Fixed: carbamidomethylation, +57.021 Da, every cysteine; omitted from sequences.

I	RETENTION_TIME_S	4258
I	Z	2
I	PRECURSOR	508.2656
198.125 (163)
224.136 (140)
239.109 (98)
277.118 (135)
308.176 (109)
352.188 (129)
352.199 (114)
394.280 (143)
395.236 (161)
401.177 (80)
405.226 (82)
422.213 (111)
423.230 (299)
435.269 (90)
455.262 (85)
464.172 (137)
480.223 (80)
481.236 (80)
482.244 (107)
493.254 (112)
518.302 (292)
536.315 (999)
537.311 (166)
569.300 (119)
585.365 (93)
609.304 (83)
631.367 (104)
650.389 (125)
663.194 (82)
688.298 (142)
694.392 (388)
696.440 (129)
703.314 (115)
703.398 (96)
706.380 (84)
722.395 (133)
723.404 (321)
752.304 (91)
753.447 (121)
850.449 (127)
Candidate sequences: {"HTIALWQF": 0.99}
Explained intensity: 40%; Bond coverage: 6 of 7; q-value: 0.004; Source protein: E3 ubiquitin-protein ligase RNF213 (RNF213, Q63HN8); Protein positions: 5074-5081; Protein's organism: Homo sapiens
Fragment assignments: 239.109 b2; 277.118 y2-NH3; 352.199 b3; 395.236 a4; 405.226 b4-H2O; 423.230 b4; 480.223 y3; 518.302 b5-H2O; 536.315 b5; 722.395 b6; 850.449 b7

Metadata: Taxon: Homo sapiens. Tissue ground under liquid nitrogen, lysed, TCA precipitated, trypsin digested; phosphopeptides enriched by IMAC; nanoElute reversed-phase gradient, timsTOF Pro in PASEF mode. Sample conditions: material: esophagogastric junction tissue. The sample was digested using trypsin.